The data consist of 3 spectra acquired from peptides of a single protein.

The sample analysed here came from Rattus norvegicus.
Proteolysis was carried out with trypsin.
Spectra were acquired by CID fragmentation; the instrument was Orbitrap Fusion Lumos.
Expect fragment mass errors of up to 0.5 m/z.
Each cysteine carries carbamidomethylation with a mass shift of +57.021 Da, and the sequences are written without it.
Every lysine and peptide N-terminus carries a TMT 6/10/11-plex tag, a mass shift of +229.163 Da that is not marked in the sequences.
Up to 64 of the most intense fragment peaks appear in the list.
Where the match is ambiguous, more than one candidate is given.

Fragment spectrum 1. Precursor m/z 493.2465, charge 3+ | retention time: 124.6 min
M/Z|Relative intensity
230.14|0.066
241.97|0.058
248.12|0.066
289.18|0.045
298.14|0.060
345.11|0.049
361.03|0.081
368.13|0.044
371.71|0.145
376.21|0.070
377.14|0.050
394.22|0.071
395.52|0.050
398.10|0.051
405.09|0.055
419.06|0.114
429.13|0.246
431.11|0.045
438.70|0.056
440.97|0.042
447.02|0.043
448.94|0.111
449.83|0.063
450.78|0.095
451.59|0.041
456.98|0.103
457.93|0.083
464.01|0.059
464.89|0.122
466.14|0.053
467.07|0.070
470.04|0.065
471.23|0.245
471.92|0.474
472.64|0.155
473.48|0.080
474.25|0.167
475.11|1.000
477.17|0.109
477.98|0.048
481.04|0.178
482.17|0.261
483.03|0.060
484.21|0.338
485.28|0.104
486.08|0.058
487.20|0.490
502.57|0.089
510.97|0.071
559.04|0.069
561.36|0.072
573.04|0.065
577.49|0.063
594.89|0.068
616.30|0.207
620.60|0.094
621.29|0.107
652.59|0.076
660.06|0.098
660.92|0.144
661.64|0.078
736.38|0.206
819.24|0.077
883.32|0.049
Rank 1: DHLM[Oxidation]DFLADR 99%
What each peak is: 345.11 b1 | 361.03 y3 | 371.71 b4^2 | 429.13 b5^2 | 474.25 y4 | 482.17 b2 | 483.03 b2+i | 487.20 p-H2O^3 | 502.57 b6^2 | 594.89 b8^2 | 621.29 y5 | 736.38 y6 | 883.32 y7

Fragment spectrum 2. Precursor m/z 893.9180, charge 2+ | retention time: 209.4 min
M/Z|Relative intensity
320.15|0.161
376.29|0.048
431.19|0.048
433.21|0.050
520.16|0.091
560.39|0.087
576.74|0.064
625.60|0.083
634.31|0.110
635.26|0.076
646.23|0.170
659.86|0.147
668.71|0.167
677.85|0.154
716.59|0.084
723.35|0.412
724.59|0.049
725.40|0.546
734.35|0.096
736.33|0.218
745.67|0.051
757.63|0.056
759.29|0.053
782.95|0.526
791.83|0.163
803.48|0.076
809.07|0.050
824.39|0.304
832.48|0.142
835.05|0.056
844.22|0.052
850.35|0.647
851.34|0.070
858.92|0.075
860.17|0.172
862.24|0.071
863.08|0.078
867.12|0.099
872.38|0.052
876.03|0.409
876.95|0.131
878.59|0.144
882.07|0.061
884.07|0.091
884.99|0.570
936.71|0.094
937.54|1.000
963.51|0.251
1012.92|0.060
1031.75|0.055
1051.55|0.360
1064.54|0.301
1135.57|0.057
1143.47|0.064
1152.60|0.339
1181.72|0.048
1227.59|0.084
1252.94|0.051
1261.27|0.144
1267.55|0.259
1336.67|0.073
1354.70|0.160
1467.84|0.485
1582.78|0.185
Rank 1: DTNYTLNTDSLDW 99%
What each peak is: 320.15 y2 | 433.21 y3 | 520.16 y4 | 560.39 b3 | 635.26 y5 | 723.35 b4 | 736.33 y6 | 824.39 b5 | 850.35 y7 | 851.34 y7+i | 884.99 p-H2O^2 | 937.54 b6 | 963.51 y8 | 1051.55 b7 | 1064.54 y9 | 1135.57 b8-NH3 | 1152.60 b8 | 1227.59 y10 | 1267.55 b9 | 1336.67 b10-H2O | 1354.70 b10 | 1467.84 b11 | 1582.78 b12

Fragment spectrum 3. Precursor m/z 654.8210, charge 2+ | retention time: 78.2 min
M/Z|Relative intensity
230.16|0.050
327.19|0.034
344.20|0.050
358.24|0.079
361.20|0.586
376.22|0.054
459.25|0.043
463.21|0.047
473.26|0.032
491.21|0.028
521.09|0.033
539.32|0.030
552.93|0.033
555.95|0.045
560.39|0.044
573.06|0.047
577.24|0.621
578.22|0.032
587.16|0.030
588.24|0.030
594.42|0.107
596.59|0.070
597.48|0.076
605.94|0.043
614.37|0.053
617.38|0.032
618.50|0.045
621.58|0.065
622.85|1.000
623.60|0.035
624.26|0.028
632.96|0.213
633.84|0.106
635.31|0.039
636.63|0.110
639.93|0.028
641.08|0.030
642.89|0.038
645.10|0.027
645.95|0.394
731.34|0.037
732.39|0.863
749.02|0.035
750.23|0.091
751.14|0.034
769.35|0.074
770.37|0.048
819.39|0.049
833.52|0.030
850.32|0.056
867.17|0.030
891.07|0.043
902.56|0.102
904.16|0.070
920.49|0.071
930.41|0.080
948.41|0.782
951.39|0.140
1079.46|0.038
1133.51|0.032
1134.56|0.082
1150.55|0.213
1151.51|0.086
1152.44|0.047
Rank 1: QTTGDSEWR 99%
What each peak is: 344.20 y2-NH3 | 358.24 b1 | 361.20 y2 | 459.25 b2 | 473.26 y3-NH3 | 560.39 b3 | 577.24 y4 | 578.22 y4+i | 617.38 b4 | 645.95 p-H2O^2 | 731.34 y6-H2O | 732.39 b5 | 819.39 b6 | 850.32 y7 | 930.41 b7-H2O | 948.41 b7 | 951.39 y8 | 1134.56 b8

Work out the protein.
Complement component 1 Q subcomponent-binding protein, mitochondrial (C1qbp, O35796).

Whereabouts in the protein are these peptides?
QTTGDSEWR (209-217), DTNYTLNTDSLDW (218-230), DHLMDFLADR (234-243).

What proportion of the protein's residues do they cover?
A total of 32 of 279 residues (11%).